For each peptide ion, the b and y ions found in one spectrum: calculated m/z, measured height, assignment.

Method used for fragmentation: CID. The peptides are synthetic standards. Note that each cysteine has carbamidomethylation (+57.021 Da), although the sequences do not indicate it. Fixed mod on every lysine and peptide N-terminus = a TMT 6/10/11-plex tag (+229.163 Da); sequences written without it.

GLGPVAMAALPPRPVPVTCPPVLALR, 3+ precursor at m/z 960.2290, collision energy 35
287.192/0.06 (b1)
359.240/0.01 (y3)
400.276/0.13 (b2)
457.297/0.09 (b3)
463.268/0.05 (y8++)
472.324/0.03 (y4)
554.350/0.03 (b4)
563.326/0.05 (y10++)
571.393/0.03 (y5)
653.418/0.17 (b5)
661.387/0.17 (y12++)
668.445/0.03 (y6)
709.913/0.06 (y13++)
724.456/0.15 (b6)
730.934/0.13 (b13++)
765.498/0.10 (y7)
779.460/0.06 (b14++)
787.964/1.00 (y14++)
828.995/0.08 (b15++)
836.490/0.03 (y15++)
855.496/0.36 (b7)
877.521/0.05 (b16++)
885.016/0.38 (y16++)
925.529/0.13 (y8)
926.533/0.15 (b8)
927.055/0.09 (b17++)
941.558/0.17 (y17++)
977.077/0.04 (y18++)
977.579/0.08 (b18++)
997.570/0.22 (b9)
1012.596/0.12 (y19++)
1026.576/0.12 (y9)
1057.594/0.21 (b19++)
1078.116/0.13 (y20++)
1106.121/0.03 (b20++)
1110.654/0.31 (b10)
1113.634/0.18 (y21++)
1154.647/0.01 (b21++)
1163.169/0.03 (y22++)
1204.181/0.09 (b22++)
1207.707/0.01 (b11)
1211.695/0.35 (y23++)
1222.698/0.10 (y11)
1240.206/0.53 (y24++)
1260.723/0.10 (b23++)
1296.748/0.18 (y25++)
1352.784/0.12 (b25++)
1418.819/0.23 (y13)
1557.914/0.03 (b14)

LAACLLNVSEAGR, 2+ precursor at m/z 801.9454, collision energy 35
303.178/0.29 (y3)
343.254/0.60 (b1)
414.291/0.58 (b2)
432.220/0.04 (y4)
485.328/0.30 (b3)
519.252/0.19 (y5)
559.785/0.03 (y10++)
595.303/0.04 (y11++)
618.321/0.21 (y6)
630.822/0.04 (y12++)
645.359/0.34 (b4)
732.363/0.30 (y7)
758.443/0.63 (b5)
845.448/0.30 (y8)
871.527/0.49 (b6)
958.532/0.37 (y9)
985.570/0.47 (b7)
1084.639/0.41 (b8)
1118.562/0.67 (y10)
1171.671/0.16 (b9)
1189.599/1.00 (y11)
1260.636/0.99 (y12)
1300.713/0.34 (b10)
1371.750/0.08 (b11)
1428.772/0.14 (b12)

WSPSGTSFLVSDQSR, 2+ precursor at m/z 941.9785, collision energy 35
390.210/0.45 (y3)
416.250/0.31 (b1)
476.248/0.03 (y8++)
503.282/0.45 (b2)
505.237/0.05 (y4)
570.288/0.01 (y10++)
592.269/0.17 (y5)
600.334/0.01 (b3)
687.366/0.06 (b4)
691.337/0.12 (y6)
734.357/0.02 (y14++)
744.388/0.07 (b5)
804.421/0.13 (y7)
845.435/0.10 (b6)
932.468/0.25 (b7)
951.489/0.07 (y8)
1038.521/0.13 (y9)
1079.536/0.20 (b8)
1139.569/0.08 (y10)
1192.620/0.27 (b9)
1196.591/0.10 (y11)
1283.623/0.09 (y12)
1291.688/0.35 (b10)
1378.720/0.09 (b11)
1380.675/1.00 (y13)
1467.707/0.68 (y14)
1493.747/0.59 (b12)
1621.806/0.02 (b13)
1708.838/0.07 (b14)

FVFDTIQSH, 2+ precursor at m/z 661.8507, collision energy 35
242.629/0.03 (y4++)
243.109/0.27 (y2)
293.153/0.03 (y5++)
350.667/0.02 (y6++)
371.167/0.13 (y3)
377.239/0.16 (b1)
424.201/0.03 (y7++)
473.735/0.04 (y8++)
476.307/0.16 (b2)
484.251/0.09 (y4)
585.299/0.66 (y5)
623.375/0.14 (b3)
700.326/0.04 (y6)
738.402/1.00 (b4)
839.450/0.44 (b5)
847.394/0.09 (y7)
946.463/0.05 (y8)
952.534/0.56 (b6)
1080.593/0.90 (b7)
1167.625/0.73 (b8)

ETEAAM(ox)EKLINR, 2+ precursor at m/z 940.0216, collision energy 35
289.162/0.05 (y2)
359.213/0.20 (b1)
402.246/0.09 (y3)
460.260/0.23 (b2)
515.330/0.16 (y4)
589.303/0.68 (b3)
645.874/0.27 (y9++)
660.340/0.41 (b4)
731.377/0.32 (b5)
739.402/0.02 (b9++)
760.919/0.89 (y11++)
852.966/0.18 (b11++)
872.588/1.00 (y5)
878.413/0.59 (b6)
1001.630/0.16 (y6)
1007.455/0.45 (b7)
1148.666/0.07 (y7)
1219.703/0.14 (y8)
1290.740/0.39 (y9)
1364.713/0.11 (b8)
1419.783/0.09 (y10)
1477.797/0.09 (b9)
1520.830/0.25 (y11)
1590.881/0.07 (b10)
1704.924/0.20 (b11)